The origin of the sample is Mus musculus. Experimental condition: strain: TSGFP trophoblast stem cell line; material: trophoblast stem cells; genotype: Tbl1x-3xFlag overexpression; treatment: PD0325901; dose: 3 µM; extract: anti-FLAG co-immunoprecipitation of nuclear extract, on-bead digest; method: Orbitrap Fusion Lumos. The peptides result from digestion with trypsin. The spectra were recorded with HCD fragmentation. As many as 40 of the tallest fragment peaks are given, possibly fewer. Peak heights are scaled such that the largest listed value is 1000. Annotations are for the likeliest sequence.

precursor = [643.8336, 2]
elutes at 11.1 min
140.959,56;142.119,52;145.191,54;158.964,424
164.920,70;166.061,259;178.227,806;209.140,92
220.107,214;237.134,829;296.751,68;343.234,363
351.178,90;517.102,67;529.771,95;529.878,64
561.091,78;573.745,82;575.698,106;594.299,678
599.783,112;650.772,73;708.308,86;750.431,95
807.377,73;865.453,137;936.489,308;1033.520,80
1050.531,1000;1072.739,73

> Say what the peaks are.
1050.531 y10
237.134 b2
594.299 y11 2+
343.234 y3
936.489 y9
865.453 y8
750.431 y7
209.140 a2
351.178 b3
807.377 b8

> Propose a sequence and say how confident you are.
VHNADAAQHPVK (confidence 99%)

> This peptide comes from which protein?
E3 ubiquitin-protein ligase RAD18 (Rad18, Q9QXK2), residues 116 to 127.

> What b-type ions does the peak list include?
b2, b3 and b8.

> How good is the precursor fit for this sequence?
The expected m/z is 643.8336, making the error -0.1 ppm.

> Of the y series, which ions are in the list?
y3, y7, y8, y9, y10 and y11.